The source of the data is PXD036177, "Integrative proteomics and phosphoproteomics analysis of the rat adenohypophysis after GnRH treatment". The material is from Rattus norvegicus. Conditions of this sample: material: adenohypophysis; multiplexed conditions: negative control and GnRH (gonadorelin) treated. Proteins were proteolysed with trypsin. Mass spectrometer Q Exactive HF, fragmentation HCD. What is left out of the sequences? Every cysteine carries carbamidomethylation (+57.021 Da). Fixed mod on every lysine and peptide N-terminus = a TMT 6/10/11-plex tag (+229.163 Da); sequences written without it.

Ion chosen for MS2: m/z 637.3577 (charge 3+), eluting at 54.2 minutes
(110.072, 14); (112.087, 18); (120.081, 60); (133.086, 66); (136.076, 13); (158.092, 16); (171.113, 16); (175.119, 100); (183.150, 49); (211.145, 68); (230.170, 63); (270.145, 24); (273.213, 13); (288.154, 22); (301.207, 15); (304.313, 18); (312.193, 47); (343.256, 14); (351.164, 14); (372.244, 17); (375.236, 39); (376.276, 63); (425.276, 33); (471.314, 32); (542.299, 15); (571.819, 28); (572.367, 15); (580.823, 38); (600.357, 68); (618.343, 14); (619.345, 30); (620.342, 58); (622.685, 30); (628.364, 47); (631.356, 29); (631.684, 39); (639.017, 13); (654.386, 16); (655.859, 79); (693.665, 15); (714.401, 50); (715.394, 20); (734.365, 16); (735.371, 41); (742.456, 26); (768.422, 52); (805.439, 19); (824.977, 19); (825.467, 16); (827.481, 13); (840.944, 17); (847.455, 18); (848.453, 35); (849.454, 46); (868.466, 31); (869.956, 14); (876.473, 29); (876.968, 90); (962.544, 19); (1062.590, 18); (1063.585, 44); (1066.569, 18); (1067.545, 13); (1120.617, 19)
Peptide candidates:
1. AAVENLPTFLVELSR + a sodium ion in place of a proton (+21.982 Da) (site open) (0.90)
Taxon: Rattus norvegicus
Identified fragments:
112.09,imm. R-NH3
120.08,imm. F
158.09,y1-NH3
175.12,y1
230.17,tag ion
273.21,a1
301.21,b1
312.19,int(LPT)
372.24,b2
375.24,y3
471.31,b3
542.30,y9^2
600.36,b4
631.36,p-H2O^3
631.68,p-NH3^3
655.86,y11^2
714.40,b5
805.44,y14^2
827.48,b6